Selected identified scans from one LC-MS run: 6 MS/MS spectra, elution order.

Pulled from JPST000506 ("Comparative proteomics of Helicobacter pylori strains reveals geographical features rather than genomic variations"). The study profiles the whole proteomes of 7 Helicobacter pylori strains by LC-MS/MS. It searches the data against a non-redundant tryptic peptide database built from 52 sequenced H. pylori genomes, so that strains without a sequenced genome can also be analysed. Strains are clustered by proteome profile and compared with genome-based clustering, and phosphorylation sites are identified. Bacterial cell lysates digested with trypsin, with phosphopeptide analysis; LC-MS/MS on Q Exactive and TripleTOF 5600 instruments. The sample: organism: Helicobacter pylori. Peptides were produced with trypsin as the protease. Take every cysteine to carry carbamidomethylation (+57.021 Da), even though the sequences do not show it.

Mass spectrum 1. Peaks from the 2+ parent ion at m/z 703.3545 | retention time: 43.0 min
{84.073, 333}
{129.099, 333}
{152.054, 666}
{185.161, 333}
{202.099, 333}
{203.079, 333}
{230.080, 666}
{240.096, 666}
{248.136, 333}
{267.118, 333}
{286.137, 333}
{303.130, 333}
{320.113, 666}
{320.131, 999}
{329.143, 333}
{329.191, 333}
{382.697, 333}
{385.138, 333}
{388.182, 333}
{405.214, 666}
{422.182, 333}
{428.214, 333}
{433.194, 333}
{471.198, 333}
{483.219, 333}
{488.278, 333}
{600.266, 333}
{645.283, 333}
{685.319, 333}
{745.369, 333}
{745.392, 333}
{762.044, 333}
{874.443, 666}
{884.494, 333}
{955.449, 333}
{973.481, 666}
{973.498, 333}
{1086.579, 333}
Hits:
  FGDLVEAADNVQK, 0.90
Mods: none; Chemical formula: C61H96N16O22; Monoisotopic mass: 1404.6885 Da; Precursor error: +4.2 ppm; Taxon: Helicobacter pylori
Explained peaks: {"488.278": "y4+", "745.392": "y7+", "874.443": "y8+", "973.498": "y9+", "1086.579": "y10+"}

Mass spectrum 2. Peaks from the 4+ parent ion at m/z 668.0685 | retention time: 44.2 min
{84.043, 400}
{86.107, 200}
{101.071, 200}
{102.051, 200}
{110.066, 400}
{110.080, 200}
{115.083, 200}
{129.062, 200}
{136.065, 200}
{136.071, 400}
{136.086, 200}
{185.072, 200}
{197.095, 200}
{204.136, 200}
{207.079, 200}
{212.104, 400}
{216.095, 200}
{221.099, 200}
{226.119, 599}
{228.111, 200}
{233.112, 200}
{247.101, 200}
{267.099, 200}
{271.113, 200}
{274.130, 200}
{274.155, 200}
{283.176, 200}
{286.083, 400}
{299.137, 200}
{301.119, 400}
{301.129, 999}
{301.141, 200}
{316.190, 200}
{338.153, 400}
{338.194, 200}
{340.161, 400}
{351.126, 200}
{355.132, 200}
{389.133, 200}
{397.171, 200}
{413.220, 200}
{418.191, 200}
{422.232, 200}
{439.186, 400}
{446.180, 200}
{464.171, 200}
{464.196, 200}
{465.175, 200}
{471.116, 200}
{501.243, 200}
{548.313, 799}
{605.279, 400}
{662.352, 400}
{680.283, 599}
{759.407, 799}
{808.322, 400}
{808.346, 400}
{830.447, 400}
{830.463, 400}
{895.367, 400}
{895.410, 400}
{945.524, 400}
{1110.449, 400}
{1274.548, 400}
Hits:
  HYYTDQSSQYPQNLNAPNPLYR, 0.90
Mods: none; Chemical formula: C119H169N33O38; Monoisotopic mass: 2668.2306 Da; Precursor error: +5.3 ppm
Explained peaks: {"548.313": "y4+", "662.352": "y5+", "759.407": "y6+", "830.447": "y7+", "301.129": "b2+", "464.196": "b3+", "808.322": "b6+", "895.367": "b7+", "1110.449": "b9+", "446.180": "b3-H2O+", "439.186": "b7-H2O++", "340.161": "PQN internal", "84.043": "imm Q-NH3", "101.071": "imm Q"}

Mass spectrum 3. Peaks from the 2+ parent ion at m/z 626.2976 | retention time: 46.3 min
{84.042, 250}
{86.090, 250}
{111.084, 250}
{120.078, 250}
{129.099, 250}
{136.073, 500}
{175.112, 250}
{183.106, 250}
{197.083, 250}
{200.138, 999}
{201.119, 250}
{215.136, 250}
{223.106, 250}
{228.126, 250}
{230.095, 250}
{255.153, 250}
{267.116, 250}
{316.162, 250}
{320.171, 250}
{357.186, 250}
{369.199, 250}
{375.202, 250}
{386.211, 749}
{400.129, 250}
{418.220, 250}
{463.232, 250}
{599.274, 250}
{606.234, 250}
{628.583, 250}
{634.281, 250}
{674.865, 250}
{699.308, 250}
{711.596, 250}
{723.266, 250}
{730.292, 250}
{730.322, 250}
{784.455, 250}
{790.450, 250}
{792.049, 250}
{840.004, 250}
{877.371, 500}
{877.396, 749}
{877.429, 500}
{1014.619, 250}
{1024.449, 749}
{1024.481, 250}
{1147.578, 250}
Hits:
  NLFFNDDPNR, 0.90
Mods: none; Chemical formula: C55H78N16O18; Monoisotopic mass: 1250.5680 Da; Precursor error: +10.1 ppm
Explained peaks: {"386.211": "y3+", "730.322": "y6+", "877.371": "y7+", "1024.449": "y8+", "375.202": "b3+", "357.186": "b3-H2O+", "200.138": "a2+", "120.078": "imm F"}

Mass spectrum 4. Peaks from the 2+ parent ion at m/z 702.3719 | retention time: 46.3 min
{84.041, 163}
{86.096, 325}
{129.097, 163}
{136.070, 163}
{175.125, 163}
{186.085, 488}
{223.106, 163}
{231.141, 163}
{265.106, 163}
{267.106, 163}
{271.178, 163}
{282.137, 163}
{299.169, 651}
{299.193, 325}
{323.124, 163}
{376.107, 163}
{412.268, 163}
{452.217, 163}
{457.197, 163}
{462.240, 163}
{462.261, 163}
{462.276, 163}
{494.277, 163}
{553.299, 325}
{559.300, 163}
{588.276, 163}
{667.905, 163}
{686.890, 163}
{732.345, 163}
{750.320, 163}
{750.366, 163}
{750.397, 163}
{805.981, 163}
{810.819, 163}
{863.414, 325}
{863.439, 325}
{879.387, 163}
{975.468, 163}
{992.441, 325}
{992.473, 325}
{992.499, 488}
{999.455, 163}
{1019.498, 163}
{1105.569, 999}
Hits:
  NAIIELCQSVEK, 0.90
Mods: only the fixed ones; Chemical formula: C59H102N16O21S; Monoisotopic mass: 1402.7126 Da; Precursor error: +11.8 ppm; Taxon: Helicobacter pylori
Explained peaks: {"462.261": "y4+", "863.439": "y7+", "992.473": "y8+", "1105.569": "y9+", "186.085": "b2+", "299.169": "b3+", "732.345": "y6-H2O+", "975.468": "y8-NH3+", "271.178": "a3+", "86.096": "imm L/I"}

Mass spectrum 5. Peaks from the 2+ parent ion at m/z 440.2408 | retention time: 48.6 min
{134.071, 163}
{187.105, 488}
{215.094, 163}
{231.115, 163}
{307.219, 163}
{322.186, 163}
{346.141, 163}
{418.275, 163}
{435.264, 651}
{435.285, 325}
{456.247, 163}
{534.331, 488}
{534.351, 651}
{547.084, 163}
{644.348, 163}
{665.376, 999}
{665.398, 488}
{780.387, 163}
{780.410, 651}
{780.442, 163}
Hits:
  VDMVIFR, 0.99
Mods: none; Chemical formula: C40H66N10O10S; Monoisotopic mass: 878.4684 Da; Precursor error: -1.5 ppm; Taxon: Helicobacter pylori
Explained peaks: {"322.186": "y2+", "435.264": "y3+", "534.331": "y4+", "665.376": "y5+", "780.410": "y6+", "346.141": "b3+", "187.105": "a2+", "231.115": "MV internal"}

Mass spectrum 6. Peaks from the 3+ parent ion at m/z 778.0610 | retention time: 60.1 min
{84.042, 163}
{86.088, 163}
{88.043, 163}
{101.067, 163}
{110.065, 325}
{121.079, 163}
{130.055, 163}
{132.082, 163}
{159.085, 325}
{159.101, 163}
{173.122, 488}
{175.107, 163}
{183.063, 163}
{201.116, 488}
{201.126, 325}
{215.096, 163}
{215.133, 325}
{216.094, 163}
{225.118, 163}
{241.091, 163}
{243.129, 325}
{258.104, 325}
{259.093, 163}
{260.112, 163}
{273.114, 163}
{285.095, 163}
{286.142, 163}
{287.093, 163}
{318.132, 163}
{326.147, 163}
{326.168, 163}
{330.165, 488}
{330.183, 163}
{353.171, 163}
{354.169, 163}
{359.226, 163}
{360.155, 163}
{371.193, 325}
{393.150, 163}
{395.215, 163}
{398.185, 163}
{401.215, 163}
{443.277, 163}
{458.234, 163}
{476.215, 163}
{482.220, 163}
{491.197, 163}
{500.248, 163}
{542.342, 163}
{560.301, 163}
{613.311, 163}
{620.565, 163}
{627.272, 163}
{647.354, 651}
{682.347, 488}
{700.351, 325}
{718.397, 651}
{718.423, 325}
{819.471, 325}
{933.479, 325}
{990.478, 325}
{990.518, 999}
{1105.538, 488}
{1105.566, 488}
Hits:
  SIELQEIEVWDGNTASSNALR, 0.90
Mods: none; Chemical formula: C99H158N28O37; Monoisotopic mass: 2331.1343 Da; Precursor error: +11.5 ppm
Explained peaks: {"647.354": "y6+", "718.397": "y7+", "933.479": "y9+", "990.478": "y10+", "1105.538": "y11+", "201.126": "b2+", "330.165": "b3+", "700.351": "b6+", "401.215": "y8-H2O++", "458.234": "y9-H2O++", "682.347": "b6-H2O+", "360.155": "ASSN internal", "371.193": "ELQ internal"}